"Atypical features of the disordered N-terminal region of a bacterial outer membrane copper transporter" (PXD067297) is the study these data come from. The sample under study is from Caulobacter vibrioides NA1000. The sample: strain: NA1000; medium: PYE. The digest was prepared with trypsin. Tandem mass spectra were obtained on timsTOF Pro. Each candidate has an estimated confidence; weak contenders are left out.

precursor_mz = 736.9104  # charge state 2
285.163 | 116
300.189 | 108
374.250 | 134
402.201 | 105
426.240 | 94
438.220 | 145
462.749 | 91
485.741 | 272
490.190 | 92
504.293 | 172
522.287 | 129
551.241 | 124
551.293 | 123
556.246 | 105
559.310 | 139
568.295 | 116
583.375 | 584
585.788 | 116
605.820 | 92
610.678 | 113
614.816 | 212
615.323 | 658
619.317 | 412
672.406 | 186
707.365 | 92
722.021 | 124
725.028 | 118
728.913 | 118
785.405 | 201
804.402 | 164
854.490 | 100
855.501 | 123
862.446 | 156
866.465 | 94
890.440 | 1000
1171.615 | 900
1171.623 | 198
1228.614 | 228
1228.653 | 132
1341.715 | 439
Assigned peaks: 583.375 [y6], 854.490 [y9], 504.293 [b4], 619.317 [b5], 402.201 [b7²⁺], 890.440 [b8], 1171.615 [b11], 1228.614 [b12], 614.816 [b12²⁺], 1341.715 [b13], 785.405 [b7-H2O], 485.741 [b9-NH3²⁺], 605.820 [b12-H2O²⁺]
Putative peptide: RLYADPSSPLAGLI
Confidence: confident, 99%
PTMs: none; Chemical formula: C67H109N17O20; Precursor error: +1.9 ppm; Intensity explained: 55%; Source protein: Thiazole synthase (thiG, B8GWN0); Location: 256-269